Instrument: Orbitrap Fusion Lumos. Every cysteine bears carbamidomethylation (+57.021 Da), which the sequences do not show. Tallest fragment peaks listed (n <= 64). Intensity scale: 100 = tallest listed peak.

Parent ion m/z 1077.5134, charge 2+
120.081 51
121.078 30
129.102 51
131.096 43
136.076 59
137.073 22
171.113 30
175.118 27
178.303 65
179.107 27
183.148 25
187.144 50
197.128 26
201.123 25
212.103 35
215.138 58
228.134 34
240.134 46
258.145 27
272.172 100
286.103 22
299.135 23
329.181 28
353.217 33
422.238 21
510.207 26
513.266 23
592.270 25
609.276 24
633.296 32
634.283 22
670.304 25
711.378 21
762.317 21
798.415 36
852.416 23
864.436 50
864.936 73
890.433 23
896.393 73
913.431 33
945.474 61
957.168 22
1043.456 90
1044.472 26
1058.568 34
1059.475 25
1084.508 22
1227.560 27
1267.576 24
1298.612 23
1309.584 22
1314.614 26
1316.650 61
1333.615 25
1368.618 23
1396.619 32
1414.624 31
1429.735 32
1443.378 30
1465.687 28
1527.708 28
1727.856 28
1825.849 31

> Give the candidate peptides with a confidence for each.
#1 TLNPSNLEELFSAEVAS(+79.97)PR | 0.99

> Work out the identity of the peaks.
175.118,y1
272.172,y2
510.207,y4
609.276,y5
896.393,y8
1043.456,y9
1414.624,y12
1527.708,y13
1825.849,y16
215.138,b2
329.181,b3
513.266,b5
711.378,y7-H3PO4
798.415,y8-H3PO4
945.474,y9-H3PO4
1058.568,y10-H3PO4
1267.576,y11-H2O
634.283,y11-H2O^2
1316.650,y12-H3PO4
1396.619,y12-H2O
1429.735,y13-H3PO4
1727.856,y16-H3PO4
864.436,y16-H3PO4^2
197.128,b2-H2O
852.416,b8-NH3
187.144,a2
171.113,internal-VA
212.103,internal-NP
228.134,internal-LN
299.135,internal-NPS
670.304,internal-PSNLEE
120.081,imm. F
864.936,y16-H3PO4^2+i
1044.472,y9+i

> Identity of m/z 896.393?
The identity of the m/z 896.393 peak is y8: the last 8 residues (SAEVASPR), charge 1+.

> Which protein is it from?
Zinc finger CCCH domain-containing protein 56 (At5g12850, Q9LXV4), residues 486 to 504.